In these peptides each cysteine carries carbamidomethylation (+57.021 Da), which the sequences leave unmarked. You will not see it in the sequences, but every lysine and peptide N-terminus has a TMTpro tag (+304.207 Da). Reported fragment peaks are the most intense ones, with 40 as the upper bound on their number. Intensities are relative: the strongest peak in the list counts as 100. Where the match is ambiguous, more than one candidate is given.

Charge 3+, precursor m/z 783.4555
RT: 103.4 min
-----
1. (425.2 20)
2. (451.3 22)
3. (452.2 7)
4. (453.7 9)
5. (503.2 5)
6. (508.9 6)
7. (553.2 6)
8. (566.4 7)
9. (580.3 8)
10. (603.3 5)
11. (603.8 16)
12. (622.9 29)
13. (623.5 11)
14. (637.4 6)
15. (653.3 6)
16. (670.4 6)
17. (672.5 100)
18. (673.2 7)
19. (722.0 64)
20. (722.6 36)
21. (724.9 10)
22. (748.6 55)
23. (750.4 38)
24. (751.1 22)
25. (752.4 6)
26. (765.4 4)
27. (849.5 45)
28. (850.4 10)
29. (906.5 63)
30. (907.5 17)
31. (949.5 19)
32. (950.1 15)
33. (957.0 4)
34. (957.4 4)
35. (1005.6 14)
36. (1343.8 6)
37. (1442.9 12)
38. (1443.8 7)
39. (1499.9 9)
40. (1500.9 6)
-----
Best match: VSPTTIIDLVVGPDGEK
Confidence: secure, 99%
Runners-up: none
Mods: only the fixed ones
Elemental formula: C93[13C]14H180N20[15N]4O33
Mass error: -2.1 ppm
Bonds covered: 10 of 16
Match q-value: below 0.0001
Source protein: VOC domain-containing protein (KY5_7625, A0A291QMF4)
Organism: Streptomyces formicae
Order taken from the database: V1-I7
Annotation: 672.5 b10^2+, 722.0 b11^2+, 906.5 y6, 849.5 y5, 750.4 b12^2+, 622.9 b9^2+, 451.3 y1, 425.2 y5^2+, 949.5 b16^2+, 907.5 y6 13C, 1005.6 y7, 1442.9 b11, 850.4 y5 13C, 1499.9 b12, 453.7 y6^2+, 580.3 y2, 1443.8 b11 13C, 452.2 y1 13C, 566.4 b8^2+, 1343.8 b10, 1500.9 b12 13C, 508.9 b7^2+, 752.4 y4, 637.4 y3, 503.2 y7^2+

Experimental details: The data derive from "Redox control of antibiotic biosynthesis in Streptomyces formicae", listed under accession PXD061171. The sample derives from Streptomyces formicae. Sample conditions: material: whole-cell biomass; medium: SFM agar; time: 5 days growth. The protease used was trypsin. Tandem mass spectra were obtained on Orbitrap Eclipse by means of CID fragmentation. Fragment m/z values are accurate only to about 0.5.